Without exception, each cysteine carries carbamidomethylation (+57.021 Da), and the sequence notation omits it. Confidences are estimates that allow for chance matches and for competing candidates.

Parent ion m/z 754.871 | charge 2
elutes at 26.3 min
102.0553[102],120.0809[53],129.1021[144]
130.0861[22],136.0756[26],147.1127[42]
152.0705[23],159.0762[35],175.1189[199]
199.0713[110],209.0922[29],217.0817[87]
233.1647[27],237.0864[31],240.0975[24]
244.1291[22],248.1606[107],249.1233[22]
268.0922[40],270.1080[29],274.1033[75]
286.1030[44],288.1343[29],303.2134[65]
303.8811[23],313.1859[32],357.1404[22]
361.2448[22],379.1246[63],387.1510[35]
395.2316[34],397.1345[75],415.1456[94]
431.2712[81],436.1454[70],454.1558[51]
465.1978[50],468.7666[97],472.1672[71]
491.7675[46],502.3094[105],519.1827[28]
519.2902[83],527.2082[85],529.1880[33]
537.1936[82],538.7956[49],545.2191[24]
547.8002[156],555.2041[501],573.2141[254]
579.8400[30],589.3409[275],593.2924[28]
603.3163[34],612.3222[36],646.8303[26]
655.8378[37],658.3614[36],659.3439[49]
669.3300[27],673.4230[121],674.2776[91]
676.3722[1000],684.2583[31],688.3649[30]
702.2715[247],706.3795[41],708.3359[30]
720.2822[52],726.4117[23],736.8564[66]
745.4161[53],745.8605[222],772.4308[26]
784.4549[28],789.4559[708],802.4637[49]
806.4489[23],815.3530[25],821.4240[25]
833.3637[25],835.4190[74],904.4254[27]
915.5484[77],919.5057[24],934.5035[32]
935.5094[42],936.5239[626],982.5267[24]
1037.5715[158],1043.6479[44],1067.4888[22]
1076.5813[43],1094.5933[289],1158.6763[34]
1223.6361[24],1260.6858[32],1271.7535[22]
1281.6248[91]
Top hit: [Gln->pyro-Glu]-QSSEGTFLSSAQKR
Est. probability: 0.99
Modifications: cyclisation to pyroglutamate on the N-terminus
Elemental formula: C63H101N19O24
Intensity explained: 74%
Bond coverage: 12 of 13
Protein match: Isoform 5 of TOM1-like protein 2 (TOM1L2, Q6ZVM7-5)
Location: 369-382
Protein's organism: Homo sapiens
Observed mass: 1507.727 Da
Stretches of unproven order: Q1-S2
Annotation: y(1) 175.1189, y(2) 303.2134, y(3) 431.2712, y(4) 502.3094, y(5) 589.3409, y(6) 676.3722, y(7) 789.4559, y(7)++ 395.2316, y(8) 936.5239, y(8)++ 468.7666, y(9) 1037.5715, y(9)++ 519.2902, y(10) 1094.5933, y(10)++ 547.8002, y(11) 1223.6361, y(11)++ 612.3222, y(12)++ 655.8378, b(2) 199.0713, b(3) 286.1030, b(4) 415.1456, b(5) 472.1672, b(6) 573.2141, b(7) 720.2822, b(8) 833.3637, y(6)-H2O 658.3614, y(6)-NH3 659.3439, y(7)-NH3 772.4308, y(8)-NH3 919.5057, y(10)-H2O 1076.5813, y(10)-H2O++ 538.7956, y(11)-H2O++ 603.3163, y(12)-H2O++ 646.8303, b(3)-H2O 268.0922, b(4)-H2O 397.1345, b(5)-H2O 454.1558, b(6)-H2O 555.2041, b(7)-H2O 702.2715, b(8)-H2O 815.3530, a(4) 387.1510, a(6) 545.2191, parent-H2O++ 745.8605, int(GT) 159.0762, int(SE) 217.0817, int(TF) 249.1233, int(SEG) 274.1033, imm. E 102.0553, imm. F 120.0809

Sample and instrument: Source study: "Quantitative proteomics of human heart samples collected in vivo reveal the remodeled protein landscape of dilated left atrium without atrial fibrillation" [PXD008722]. The sample derives from Homo sapiens. Recorded for this sample: material: right atrium biopsy; clinical group: mitral valve regurgitation; fraction: 8. Proteins were digested with trypsin. The peptide ions were fragmented by HCD; the mass spectrometer was Q Exactive.